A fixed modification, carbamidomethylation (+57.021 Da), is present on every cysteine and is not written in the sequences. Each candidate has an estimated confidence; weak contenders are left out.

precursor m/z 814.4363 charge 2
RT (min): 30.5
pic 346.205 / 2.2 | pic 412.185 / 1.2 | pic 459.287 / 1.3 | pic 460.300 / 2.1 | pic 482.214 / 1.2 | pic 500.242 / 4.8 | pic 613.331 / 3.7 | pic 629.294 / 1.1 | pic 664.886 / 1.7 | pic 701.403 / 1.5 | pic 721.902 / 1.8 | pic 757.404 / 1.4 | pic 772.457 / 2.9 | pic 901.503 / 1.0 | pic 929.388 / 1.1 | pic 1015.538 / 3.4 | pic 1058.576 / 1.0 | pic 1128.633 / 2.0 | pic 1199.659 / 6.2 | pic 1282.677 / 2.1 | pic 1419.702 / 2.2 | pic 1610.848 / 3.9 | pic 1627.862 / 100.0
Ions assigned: y3 (346.205), b4-NH3 (412.185), y4 (459.287), b5 (500.242), b6 (613.331), y7 (772.457), y8 (901.503), y9 (1015.538), y10 (1128.633), y11 (1199.659), b12 (1282.677), p (1627.862)
Match: DANKALNEAEIIAQK
Conf.: very high
Formula: C69H118N20O25
Monoisotopic mass: 1626.8577 Da
Bond coverage: 7 of 14
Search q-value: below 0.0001
Taxon: Flavobacterium johnsoniae
Observed mass: 1626.858 Da
Order taken from the database: D1-K4, A9-I11, A13-K15

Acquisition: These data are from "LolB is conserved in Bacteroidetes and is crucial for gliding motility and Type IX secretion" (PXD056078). Organism of origin: Flavobacterium johnsoniae. The protein sample was treated with trypsin for digestion. Run on timsTOF Pro.